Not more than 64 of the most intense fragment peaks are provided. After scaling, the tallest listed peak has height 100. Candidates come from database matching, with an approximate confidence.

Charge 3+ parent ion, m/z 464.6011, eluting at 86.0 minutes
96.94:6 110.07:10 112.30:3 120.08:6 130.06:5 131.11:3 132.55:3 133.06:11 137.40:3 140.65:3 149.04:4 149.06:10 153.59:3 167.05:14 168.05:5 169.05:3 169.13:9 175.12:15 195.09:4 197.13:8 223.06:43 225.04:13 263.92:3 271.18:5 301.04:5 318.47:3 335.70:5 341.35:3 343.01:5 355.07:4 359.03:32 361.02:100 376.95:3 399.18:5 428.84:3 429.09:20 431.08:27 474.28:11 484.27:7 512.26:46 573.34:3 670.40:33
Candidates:
1. HGFGLPIPVWLR, probability 99%
Modified residues: none; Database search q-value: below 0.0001; Protein match: asparagine synthase (glutamine-hydrolyzing) (NITMOv2_3390, A0A0K2GGN6)
Assigned peaks: {"b5": 512.26, "y5": 670.40, "y1": 175.12, "y3": 474.28, "H immonium": 110.07, "a5": 484.27, "F immonium": 120.08, "b4": 399.18, "y2-NH3": 271.18, "y5(2+)": 335.70, "b2": 195.09}

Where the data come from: Sample source (organism): Nitrospira moscoviensis. The sample: run type: fraction series; strain: M-1; genome: NZ_CP011801.1; material: cells; medium: NOB mineral salts medium with nitrite; setting: membrane bioreactor, steady state; extract: soluble protein fraction, high pH reversed-phase fractionated; fraction: high pH fraction 8. The digest was prepared with trypsin. The instrument used was Q Exactive.